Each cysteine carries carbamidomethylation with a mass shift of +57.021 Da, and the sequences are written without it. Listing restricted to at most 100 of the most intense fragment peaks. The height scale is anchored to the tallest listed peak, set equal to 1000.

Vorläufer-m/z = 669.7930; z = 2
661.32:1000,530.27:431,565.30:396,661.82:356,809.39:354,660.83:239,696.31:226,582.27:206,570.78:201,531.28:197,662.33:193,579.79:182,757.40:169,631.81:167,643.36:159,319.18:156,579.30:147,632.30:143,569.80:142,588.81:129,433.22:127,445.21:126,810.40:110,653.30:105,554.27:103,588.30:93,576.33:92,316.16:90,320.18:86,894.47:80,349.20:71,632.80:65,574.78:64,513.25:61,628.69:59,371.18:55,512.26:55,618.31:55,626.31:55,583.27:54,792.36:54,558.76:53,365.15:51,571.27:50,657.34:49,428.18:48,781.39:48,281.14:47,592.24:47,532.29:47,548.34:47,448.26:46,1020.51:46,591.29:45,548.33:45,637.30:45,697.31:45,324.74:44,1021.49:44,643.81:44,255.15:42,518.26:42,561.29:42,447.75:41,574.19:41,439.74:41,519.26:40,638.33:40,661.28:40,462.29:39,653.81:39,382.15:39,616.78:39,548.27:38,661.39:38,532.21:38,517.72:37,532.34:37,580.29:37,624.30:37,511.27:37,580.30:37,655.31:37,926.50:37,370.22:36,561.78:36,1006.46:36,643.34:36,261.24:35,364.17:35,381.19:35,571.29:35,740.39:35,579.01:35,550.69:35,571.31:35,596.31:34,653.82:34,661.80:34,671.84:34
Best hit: SNNEHNLPNHY - very high, 99%
Formula: C56H79N19O20
Precursor error: -2.6 ppm
Share of listed intensity explained: 40%
Backbone bonds with an ion: 8 of 10
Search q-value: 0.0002
Protein: Casein kinase I homolog 3 (YCK3, P39962)
Location: 468-478
Taxon: Saccharomyces cerevisiae
Observed mass: 1337.571 Da
Peptide ends: one end was not made by the enzyme
Order not fixed by the main ion series: S1-N3
Assigned peaks: y4 (530.27) | b5-17 (565.30) | b7 (809.39) | prec-18(2+) (660.83) | b6 (696.31) | b5 (582.27) | y4+i (531.28) | y6 (757.40) | y5 (643.36) | y2 (319.18) | b10(2+) (579.30) | y3 (433.22) | b4 (445.21) | b7+i (810.40) | a5 (554.27) | b3 (316.16) | y7 (894.47) | y4-17 (513.25) | b5+i (583.27) | b7-17 (792.36) | b4-17 (428.18) | b9 (1020.51) | b6+i (697.31) | y8-17 (1006.46) | y6-17 (740.39)

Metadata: Sample origin: Saccharomyces cerevisiae. Sample details: strain: BY4741; material: isolated vacuoles; genotype: wild type; time: stationary phase. Peptides were generated by digestion with trypsin. Fragments were measured at unit resolution, so match them within 0.5 m/z.